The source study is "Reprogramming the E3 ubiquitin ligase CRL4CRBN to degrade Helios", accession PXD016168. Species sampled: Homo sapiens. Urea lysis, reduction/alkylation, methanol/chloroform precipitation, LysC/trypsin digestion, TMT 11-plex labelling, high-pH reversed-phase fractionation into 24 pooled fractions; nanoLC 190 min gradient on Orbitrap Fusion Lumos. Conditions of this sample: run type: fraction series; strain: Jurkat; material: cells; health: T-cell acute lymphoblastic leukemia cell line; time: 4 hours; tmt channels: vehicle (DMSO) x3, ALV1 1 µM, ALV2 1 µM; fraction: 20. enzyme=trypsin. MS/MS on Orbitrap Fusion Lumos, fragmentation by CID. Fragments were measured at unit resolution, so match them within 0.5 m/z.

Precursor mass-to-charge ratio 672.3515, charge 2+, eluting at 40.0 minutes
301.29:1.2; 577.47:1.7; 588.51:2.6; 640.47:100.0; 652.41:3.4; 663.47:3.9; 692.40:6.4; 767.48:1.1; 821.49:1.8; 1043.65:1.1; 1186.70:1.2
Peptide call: (+229.16)-AFEDEM(+15.99)K(+229.16) [0.90]
Formula: C53[13C]8H96N10[15N]2O19S | Theoretical neutral mass: 1342.6844 Da | Precursor error: +3.0 ppm | Explained intensity: 16% | Cleavages seen: 4 of 6 | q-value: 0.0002 | Protein's organism: Homo sapiens | Order not shown by the fragments: F2-E3, M6-K7
Annotated peaks: 652.41 y3; 767.48 y4; 301.29 b1; 577.47 b3; 692.40 b4; 821.49 b5; 663.47 prec-H2O^2